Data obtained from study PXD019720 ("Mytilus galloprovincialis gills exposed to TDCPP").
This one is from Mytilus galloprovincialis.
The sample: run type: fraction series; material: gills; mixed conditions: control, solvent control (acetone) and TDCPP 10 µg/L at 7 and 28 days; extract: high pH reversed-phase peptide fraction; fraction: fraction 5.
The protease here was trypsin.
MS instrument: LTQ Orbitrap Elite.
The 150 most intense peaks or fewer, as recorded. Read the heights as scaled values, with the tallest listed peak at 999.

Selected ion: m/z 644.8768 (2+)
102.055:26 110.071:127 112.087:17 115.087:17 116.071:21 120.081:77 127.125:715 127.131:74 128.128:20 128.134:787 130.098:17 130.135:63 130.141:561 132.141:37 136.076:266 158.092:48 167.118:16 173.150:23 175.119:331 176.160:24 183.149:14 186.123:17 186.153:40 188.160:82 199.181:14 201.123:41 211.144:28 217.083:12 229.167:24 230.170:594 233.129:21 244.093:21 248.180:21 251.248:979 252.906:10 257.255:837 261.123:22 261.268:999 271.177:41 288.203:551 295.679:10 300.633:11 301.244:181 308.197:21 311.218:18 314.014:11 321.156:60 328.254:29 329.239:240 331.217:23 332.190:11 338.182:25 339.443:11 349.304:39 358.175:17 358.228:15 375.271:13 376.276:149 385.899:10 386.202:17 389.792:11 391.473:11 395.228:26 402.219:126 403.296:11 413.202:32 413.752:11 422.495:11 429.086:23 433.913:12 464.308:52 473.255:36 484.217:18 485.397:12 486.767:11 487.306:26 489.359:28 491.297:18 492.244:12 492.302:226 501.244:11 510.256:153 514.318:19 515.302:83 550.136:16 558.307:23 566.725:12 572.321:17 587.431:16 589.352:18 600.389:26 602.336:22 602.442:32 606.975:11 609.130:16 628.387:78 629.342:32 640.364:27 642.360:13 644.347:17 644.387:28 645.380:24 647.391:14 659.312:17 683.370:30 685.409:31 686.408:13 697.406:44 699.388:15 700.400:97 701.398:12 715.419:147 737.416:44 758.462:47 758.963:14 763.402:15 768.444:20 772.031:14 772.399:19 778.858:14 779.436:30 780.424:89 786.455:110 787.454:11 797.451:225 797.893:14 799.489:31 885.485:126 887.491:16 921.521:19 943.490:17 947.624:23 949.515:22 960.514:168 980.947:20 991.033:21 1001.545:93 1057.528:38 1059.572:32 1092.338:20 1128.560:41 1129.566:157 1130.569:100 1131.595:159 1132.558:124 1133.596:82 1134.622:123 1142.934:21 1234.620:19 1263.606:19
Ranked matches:
  [TMT6plex]-VYPPLSDIR - 0.99
Modified residues: a TMT 6/10/11-plex tag on the N-terminus
Monoisotopic mass: 1287.7390 Da
Precursor error: +0.1 ppm
Protein match: Malic enzyme (MGAL_10B040490, A0A8B6DP52)
Species: Mytilus galloprovincialis
Observed mass: 1287.739 Da
Ions assigned: 175.119: y1, 288.203: y2, 700.400: y6, 797.451: y7, 960.514: y8, 329.239: b1, 492.302: b2, 589.352: b3, 799.489: b5, 1001.545: b7, 158.092: y1-NH3, 271.177: y2-NH3, 386.202: y3-NH3, 683.370: y6-NH3, 779.436: y7-H2O, 780.424: y7-NH3, 943.490: y8-NH3, 301.244: a1, 464.308: a2, 308.197: PPL internal, 358.175: YPP internal, 395.228: PPLS internal, 413.202: PLSD internal, 510.256: PPLSD internal, 112.087: imm. R-NH3, 136.076: imm. Y, 230.170: intact tag, 127.125: tag reporter, 127.131: tag reporter, 128.128: tag reporter, 128.134: tag reporter, 130.135: tag reporter, 130.141: tag reporter, 701.398: y6 isotope
Probable co-eluting peptide: [TMT6plex]-GDLISAYYR, 2+, precursor 643.85. Ions: 338.182: y2, 402.219: b2, 501.244: y3, 515.302: b3, 628.387: b4, 659.312: y5, 715.419: b5, 772.399: y6, 786.455: b6, 885.485: y7, 949.515: b7